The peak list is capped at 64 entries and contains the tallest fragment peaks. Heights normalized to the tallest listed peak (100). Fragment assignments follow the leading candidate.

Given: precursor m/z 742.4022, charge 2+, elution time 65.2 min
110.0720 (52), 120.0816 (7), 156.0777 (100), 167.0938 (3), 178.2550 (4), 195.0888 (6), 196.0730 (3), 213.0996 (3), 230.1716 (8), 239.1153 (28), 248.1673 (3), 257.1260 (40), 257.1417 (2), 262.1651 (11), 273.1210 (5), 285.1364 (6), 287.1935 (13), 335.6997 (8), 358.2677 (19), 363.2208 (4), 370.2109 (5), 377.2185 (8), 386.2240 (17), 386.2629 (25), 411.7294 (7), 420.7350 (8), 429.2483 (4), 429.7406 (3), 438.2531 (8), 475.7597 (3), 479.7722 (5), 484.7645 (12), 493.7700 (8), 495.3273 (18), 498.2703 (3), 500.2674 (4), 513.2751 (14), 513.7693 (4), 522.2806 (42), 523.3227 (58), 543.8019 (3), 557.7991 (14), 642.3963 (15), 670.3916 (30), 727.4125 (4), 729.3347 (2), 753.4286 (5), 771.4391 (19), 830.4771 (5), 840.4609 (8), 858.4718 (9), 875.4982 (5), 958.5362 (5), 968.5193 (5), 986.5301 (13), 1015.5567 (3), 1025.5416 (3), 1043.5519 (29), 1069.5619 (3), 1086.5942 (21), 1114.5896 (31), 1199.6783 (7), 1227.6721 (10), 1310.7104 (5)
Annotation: 156.0777 [y(1)] | 523.3227 [b(3)] | 110.0720 [immonium H] | 522.2806 [b(8) 2+] | 257.1260 [y(2)] | 1114.5896 [b(9)] | 670.3916 [b(4)] | 1043.5519 [b(8)] | 239.1153 [y(2)-H2O] | 386.2629 [b(2)] | 1086.5942 [a(9)] | 771.4391 [b(5)] | 358.2677 [a(2)] | 495.3273 [a(3)] | 642.3963 [a(4)] | 513.2751 [b(8)-H2O 2+] | 557.7991 [b(9) 2+] | 986.5301 [b(7)] | 287.1935 [b(1)] | 484.7645 [b(7)-H2O 2+] | 1227.6721 [b(10)] | 858.4718 [b(6)] | 420.7350 [b(6)-H2O 2+] | 840.4609 [b(6)-H2O] | 230.1716 [whole tag] | 493.7700 [b(7) 2+] | 120.0816 [immonium F] | 1199.6783 [a(10)] | 285.1364 [HF internal] | 753.4286 [b(5)-H2O] | 958.5362 [a(7)] | 1310.7104 [b(11)-H2O] | 273.1210 [SQG internal] | 968.5193 [b(7)-H2O] | 830.4771 [a(6)] | 370.2109 [y(3)] | 513.7693 [b(8)-NH3 2+] | 1015.5567 [a(8)] | 429.7406 [b(6) 2+] | 1025.5416 [b(8)-H2O] | 498.2703 [y(5)] | 257.1417 [HF-CO internal]
Best candidate: (tmt)-GVHFTSQGALTH
How sure: secure
Close rivals: none in contention
Modified residues: a TMT 6/10/11-plex tag on the N-terminus | Mass error: +7.8 ppm | Bonds covered: 11 of 11 | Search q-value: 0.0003 | Protein: Fructose-1,6-bisphosphatase (Dhaf_4837, B8FZ80) | Protein positions: 287-298 | Observed mass: 1482.790 Da | Cleavage: one end was not made by the enzyme | Order not fixed by the main ion series: none

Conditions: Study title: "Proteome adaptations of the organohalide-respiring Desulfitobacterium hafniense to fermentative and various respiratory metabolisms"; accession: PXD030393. The sample derives from Desulfitobacterium hafniense DCB-2. Conditions of this sample: strain: DCB-2; material: cells; extract: OFF-Gel peptide fraction; fraction: 10. Protein digestion was performed with trypsin. Run on Orbitrap Fusion Lumos, fragmented with HCD.